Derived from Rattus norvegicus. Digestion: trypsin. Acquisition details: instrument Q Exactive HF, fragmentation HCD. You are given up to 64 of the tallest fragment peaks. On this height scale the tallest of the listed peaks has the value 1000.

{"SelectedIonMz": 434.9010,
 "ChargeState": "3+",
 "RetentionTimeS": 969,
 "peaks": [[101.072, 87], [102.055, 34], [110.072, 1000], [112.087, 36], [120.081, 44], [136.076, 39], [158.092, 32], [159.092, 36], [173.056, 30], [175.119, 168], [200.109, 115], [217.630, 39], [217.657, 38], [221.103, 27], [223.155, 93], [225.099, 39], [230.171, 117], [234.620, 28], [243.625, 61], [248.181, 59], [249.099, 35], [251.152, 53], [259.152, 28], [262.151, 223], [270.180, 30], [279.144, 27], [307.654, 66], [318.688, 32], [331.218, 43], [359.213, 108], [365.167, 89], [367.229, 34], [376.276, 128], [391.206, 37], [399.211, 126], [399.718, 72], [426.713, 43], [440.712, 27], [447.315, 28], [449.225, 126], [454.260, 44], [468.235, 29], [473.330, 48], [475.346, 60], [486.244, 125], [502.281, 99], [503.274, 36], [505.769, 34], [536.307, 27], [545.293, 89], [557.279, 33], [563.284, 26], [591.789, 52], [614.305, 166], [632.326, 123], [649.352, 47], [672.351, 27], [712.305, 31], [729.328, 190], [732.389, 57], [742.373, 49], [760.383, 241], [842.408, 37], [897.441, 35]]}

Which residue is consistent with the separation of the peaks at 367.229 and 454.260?
The residue matching the gap of 87.031 is serine (S), residue mass 87.032.

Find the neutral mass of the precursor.
With 1.00728 as the proton mass, (m/z − 1.00728) × 3 = 1301.681 Da.

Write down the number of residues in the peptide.
9 residues in total.

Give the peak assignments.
[(175.119, "y1+ +R"), (502.281, "y4+ +PVM"), (367.229, "b1+ +[TMT6plex]-H"), (454.260, "b2+ +S"), (158.092, "y1-NH3+"), (672.351, "y6-CH4SO+"), (318.688, "b4-H2O++"), (110.072, "immonium H"), (112.087, "immonium R-NH3"), (230.171, "tag ion")]

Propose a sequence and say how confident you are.
1. [TMT6plex]-HSISM[Oxidation]PVMR | high